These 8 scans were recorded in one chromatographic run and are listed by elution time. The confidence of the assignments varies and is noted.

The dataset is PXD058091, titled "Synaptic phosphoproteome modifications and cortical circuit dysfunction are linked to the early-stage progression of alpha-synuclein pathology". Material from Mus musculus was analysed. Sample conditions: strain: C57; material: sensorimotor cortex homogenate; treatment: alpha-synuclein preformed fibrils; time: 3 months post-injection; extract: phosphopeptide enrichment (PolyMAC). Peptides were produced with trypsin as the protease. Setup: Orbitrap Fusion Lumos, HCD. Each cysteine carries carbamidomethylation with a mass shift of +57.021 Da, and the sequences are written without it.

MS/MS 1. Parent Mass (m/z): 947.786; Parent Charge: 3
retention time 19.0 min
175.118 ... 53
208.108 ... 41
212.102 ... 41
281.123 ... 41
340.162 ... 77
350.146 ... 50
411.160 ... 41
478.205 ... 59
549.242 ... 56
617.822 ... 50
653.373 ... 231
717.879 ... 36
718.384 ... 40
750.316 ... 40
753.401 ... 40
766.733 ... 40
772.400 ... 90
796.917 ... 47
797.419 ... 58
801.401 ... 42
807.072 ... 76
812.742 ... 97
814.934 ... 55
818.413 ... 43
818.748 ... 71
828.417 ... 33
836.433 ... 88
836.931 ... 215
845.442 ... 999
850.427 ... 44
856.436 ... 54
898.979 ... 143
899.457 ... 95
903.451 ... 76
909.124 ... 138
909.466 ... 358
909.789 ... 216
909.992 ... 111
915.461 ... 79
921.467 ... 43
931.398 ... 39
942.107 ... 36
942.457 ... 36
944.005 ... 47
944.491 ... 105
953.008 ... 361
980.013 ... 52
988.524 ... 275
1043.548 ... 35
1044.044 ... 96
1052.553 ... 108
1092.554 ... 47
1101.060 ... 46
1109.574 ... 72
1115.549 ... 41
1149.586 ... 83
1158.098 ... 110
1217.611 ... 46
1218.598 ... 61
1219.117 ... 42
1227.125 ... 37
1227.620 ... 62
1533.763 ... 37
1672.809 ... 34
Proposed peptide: ASGGSS(ph)PNQASKPSASLSSHNRPPVQGR - about even, 50%; else ASGGS(ph)SPNQASKPSASLSSHNRPPVQGR - less likely, 20%; else AS(ph)GGSSPNQASKPSASLSSHNRPPVQGR - less likely, 20%
Annotated peaks under the best match: 175.12 y1; 212.10 internal PN; 340.16 internal PNQ; 617.82 y11^2; 653.37 y6; 717.88 y13^2; 718.38 y13^2 M+1; 753.40 y14^2; 796.92 y15^2; 797.42 y15^2 M+1; 836.43 y16-H2O^2; 836.93 y16-NH3^2; 845.44 y16^2; 942.11 parent-NH3^3; 944.01 y18-H2O^2; 944.49 y18-NH3^2; 953.01 y18^2; 980.01 y19-NH3^2; 988.52 y19^2; 1043.55 y9-NH3; 1044.04 y20-NH3^2; 1052.55 y20^2; 1101.06 y21-NH3^2; 1109.57 y21^2; 1149.59 y22-NH3^2; 1158.10 y22^2; 1217.61 y11-NH3

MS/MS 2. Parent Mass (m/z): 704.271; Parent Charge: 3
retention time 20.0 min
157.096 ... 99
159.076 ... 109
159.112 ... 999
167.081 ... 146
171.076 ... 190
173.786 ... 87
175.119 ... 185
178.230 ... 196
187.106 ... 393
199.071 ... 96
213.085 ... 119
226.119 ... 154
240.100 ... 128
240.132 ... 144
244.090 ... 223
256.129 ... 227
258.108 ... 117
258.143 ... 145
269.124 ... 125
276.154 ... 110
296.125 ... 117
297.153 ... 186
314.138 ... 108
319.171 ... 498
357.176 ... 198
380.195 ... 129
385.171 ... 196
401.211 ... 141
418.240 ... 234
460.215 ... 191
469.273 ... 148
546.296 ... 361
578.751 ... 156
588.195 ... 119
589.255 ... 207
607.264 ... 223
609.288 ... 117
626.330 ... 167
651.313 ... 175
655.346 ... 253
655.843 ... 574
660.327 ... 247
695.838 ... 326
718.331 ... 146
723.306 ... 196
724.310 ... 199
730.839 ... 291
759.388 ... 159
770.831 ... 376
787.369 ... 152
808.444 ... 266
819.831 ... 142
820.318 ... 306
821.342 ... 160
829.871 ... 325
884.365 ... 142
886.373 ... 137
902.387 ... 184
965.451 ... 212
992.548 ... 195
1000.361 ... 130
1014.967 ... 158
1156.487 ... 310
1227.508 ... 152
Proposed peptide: SVS(ph)TPSEAGSQDS(ph)GDGAVGSR - less likely, 25%; else SVST(ph)PSEAGSQDS(ph)GDGAVGSR - less likely, 25%; else SVSTPSEAGS(ph)QDS(ph)GDGAVGSR - less likely, 20%; else SVSTPS(ph)EAGSQDS(ph)GDGAVGSR - less likely, 15%
Annotated peaks under the best match: 159.11 a2; 175.12 y1; 187.11 b2; 244.09 internal DGA; 256.13 b3-H3PO4; 258.11 internal EAG; 319.17 y3; 357.18 b4-H3PO4; 385.17 internal PSEA; 401.21 y4-NH3; 418.24 y4; 546.30 y6; 718.33 y8; 787.37 y9-H3PO4; 819.83 y17-H2O^2; 820.32 y17-NH3^2; 902.39 y10-H3PO4; 1000.36 y10

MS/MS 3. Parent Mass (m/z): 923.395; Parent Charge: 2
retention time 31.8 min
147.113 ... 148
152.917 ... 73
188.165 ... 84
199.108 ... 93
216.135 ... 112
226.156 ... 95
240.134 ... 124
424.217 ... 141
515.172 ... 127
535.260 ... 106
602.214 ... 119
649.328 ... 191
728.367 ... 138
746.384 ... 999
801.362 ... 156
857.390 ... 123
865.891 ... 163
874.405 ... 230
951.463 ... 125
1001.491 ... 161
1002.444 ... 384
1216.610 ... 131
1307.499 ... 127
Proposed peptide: GSSDNASKWS(ph)PPQNYK - highly likely, 90%
Annotated peaks: 147.11 y1; 216.14 internal SK; 424.22 y3; 515.17 b6-NH3; 535.26 y4-NH3; 602.21 b7-NH3; 649.33 y5; 746.38 y6; 801.36 b15-H3PO4^2; 874.41 parent-H3PO4^2; 1001.49 y8-H3PO4; 1002.44 b10-H3PO4; 1216.61 y10-H3PO4

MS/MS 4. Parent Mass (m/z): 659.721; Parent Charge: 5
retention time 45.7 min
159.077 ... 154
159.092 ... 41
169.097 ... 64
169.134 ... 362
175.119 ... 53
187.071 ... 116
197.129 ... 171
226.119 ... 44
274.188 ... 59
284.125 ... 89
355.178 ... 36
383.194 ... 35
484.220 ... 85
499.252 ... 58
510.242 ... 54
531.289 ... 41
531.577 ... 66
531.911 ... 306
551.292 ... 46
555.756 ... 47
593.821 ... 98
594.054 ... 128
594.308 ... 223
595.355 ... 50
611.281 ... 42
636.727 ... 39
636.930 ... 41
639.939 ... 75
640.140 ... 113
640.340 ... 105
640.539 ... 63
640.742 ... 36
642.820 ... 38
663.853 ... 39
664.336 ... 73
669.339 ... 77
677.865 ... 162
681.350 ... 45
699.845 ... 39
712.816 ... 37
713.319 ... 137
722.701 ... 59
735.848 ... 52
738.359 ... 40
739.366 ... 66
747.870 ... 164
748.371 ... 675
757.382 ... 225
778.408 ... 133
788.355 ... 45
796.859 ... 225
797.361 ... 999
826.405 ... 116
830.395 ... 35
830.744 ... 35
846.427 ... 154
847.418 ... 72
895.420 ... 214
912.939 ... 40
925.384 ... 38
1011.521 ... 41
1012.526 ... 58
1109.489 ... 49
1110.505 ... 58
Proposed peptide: ARPPEPRPPSTPAPPVRDSCSS(ph)PPSLNYGK - about even, 40%; else ARPPEPRPPSTPAPPVRDSCS(ph)SPPSLNYGK - less likely, 15%; else ARPPEPRPPSTPAPPVRDS(ph)CSSPPSLNYGK - less likely, 5%
Annotated peaks under the best match: 551.29 b5; 593.82 b11^2; 640.34 b18^3; 664.34 y6-NH3; 669.34 b13-NH3^2; 677.87 b13^2; 681.35 y6; 722.70 b20^3; 778.41 y7

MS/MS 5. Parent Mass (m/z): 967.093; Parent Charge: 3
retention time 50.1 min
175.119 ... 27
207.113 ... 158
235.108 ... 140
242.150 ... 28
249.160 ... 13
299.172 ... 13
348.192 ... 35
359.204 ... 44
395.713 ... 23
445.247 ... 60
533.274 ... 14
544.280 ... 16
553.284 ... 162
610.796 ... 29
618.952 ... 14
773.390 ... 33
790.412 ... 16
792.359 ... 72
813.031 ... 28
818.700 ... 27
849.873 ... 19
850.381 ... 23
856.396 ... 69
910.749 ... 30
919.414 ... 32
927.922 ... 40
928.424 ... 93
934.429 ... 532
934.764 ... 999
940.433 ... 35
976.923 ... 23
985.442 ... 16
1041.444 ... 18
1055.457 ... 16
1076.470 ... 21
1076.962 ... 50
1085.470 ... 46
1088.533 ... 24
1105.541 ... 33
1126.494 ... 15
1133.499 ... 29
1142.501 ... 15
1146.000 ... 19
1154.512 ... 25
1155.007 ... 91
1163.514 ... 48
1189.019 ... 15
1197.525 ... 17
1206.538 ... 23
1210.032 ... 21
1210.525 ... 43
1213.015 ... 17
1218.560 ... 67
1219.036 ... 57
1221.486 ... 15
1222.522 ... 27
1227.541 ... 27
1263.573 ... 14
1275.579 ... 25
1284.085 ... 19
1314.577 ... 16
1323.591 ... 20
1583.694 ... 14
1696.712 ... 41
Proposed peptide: AYLQGVAEDRDYMS(ph)DSEVSSTRPSR - almost certain, 99%
Annotated peaks: 175.12 y1; 207.11 a2; 235.11 b2; 242.15 internal LQ; 299.17 internal LQG; 348.19 b3; 359.20 y3; 395.71 y7^2; 445.25 y8^2; 533.27 b5; 544.28 y10-H2O^2; 553.28 y10^2; 610.80 y11^2; 773.39 y7-NH3; 790.41 y7; 792.36 y14-H3PO4^2; 849.87 y15-H3PO4^2; 850.38 y15-H3PO4^2 M+1; 927.92 y16-H3PO4^2; 934.43 parent-H3PO4^3; 934.76 parent-H3PO4^3 M+1; 976.92 y16^2; 985.44 y17-H3PO4^2; 1085.47 y19-H3PO4^2; 1088.53 y10-NH3; 1163.51 y21-H3PO4^2; 1227.54 y22-H3PO4^2; 1284.09 y23-H3PO4^2; 1696.71 b15-H3PO4

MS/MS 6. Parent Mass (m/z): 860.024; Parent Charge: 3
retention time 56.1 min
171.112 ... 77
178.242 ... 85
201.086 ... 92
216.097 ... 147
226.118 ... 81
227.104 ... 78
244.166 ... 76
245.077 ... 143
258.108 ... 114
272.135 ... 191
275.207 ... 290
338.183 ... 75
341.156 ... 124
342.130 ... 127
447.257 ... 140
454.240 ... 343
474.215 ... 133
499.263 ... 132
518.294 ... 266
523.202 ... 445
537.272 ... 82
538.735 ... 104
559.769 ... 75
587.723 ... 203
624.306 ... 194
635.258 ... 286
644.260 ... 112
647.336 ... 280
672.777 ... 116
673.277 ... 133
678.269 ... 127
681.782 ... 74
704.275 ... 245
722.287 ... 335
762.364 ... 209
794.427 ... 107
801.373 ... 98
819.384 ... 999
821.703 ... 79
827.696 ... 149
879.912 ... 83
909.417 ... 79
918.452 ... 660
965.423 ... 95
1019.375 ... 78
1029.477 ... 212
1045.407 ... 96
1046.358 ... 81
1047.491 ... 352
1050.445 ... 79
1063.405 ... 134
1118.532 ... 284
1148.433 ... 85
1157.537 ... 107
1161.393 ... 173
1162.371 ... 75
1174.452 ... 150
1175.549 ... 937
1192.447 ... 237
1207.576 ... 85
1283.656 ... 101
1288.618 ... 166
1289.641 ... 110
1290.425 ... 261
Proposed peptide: RDS(ph)LTS(ph)PEDELGAEVGDEAGDKK - more likely than not, 70%; else RDS(ph)LT(ph)SPEDELGAEVGDEAGDKK - less likely, 30%
Annotated peaks under the best match: 171.11 internal LG; 201.09 internal AE; 227.10 internal PE; 245.08 internal ED; 258.11 internal GAE; 272.14 b2; 275.21 y2; 341.16 b3-H3PO4; 342.13 internal PED; 447.26 y4; 454.24 b4-H3PO4; 518.29 y5; 559.77 y11^2; 635.26 b5-H2O; 647.34 y6; 681.78 b12-H3PO4^2; 722.29 b6-H3PO4; 762.36 y7; 801.37 y8-H2O; 819.38 y8; 879.91 y17^2; 918.45 y9; 1029.48 y10-H2O; 1046.36 b8; 1047.49 y10; 1063.41 b9-H3PO4; 1118.53 y11; 1157.54 y12-H2O; 1161.39 b9; 1175.55 y12; 1192.45 b10-H3PO4; 1290.43 b10

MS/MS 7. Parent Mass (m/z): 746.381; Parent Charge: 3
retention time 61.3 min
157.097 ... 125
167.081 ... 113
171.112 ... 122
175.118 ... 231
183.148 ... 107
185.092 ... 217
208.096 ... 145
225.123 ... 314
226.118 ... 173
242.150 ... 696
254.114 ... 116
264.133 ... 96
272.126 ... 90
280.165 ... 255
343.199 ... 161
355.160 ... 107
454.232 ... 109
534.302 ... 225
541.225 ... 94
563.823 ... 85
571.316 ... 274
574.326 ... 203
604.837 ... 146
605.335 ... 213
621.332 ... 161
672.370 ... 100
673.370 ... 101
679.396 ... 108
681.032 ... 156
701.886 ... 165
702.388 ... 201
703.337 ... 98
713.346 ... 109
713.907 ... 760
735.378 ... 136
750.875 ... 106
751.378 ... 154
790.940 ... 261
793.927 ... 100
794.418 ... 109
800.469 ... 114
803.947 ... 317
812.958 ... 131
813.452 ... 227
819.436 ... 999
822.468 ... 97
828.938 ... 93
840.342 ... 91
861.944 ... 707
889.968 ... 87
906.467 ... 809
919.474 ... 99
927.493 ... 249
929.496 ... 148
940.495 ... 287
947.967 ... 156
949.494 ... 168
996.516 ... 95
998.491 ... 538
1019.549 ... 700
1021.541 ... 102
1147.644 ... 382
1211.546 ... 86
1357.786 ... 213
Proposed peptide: LQTGDPTS(ph)PIKLSPTSPVYR - almost certain, 99%
Annotated peaks: 157.10 internal SP-CO; 167.08 internal SP-H2O; 175.12 y1; 185.09 internal SP; 225.12 b2-NH3; 242.15 b2; 343.20 b3; 534.30 y4; 574.33 y10^2; 621.33 y5; 679.40 y12^2; 713.35 b7; 713.91 y13-H3PO4^2; 812.96 y15-H3PO4^2; 813.45 y15-H3PO4^2 M+1; 819.44 y7; 861.94 y15^2; 906.47 y8; 947.97 y17^2; 949.49 y18-H3PO4^2; 998.49 y18^2; 1019.55 y9; 1147.64 y10; 1357.79 y12

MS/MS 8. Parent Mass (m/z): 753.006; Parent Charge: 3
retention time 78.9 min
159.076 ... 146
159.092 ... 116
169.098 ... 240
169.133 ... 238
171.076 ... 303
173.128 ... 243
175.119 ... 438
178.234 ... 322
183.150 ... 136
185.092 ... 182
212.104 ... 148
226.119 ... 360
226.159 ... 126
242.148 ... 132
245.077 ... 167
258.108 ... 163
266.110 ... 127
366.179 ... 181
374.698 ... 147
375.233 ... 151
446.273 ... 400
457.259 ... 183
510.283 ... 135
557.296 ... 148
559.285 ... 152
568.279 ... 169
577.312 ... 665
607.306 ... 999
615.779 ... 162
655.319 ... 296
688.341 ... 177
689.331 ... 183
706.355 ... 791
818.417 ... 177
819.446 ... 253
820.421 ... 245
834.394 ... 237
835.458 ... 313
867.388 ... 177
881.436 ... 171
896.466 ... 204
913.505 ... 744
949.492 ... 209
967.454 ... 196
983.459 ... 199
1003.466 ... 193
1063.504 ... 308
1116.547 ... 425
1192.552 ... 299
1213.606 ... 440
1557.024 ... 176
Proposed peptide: TSSPAIQNS(ph)VEDELEMATVR - about even, 50%; else TSS(ph)PAIQNSVEDELEMATVR - less likely, 20%; else TS(ph)SPAIQNSVEDELEMATVR - less likely, 15%
Annotated peaks under the best match: 171.08 b2-H2O; 175.12 y1; 258.11 b3-H2O; 375.23 y3; 446.27 y4; 557.30 b6; 577.31 y5; 688.34 y6-H2O; 689.33 y6-NH3; 706.36 y6; 819.45 y7; 1063.50 y9; 1192.55 y10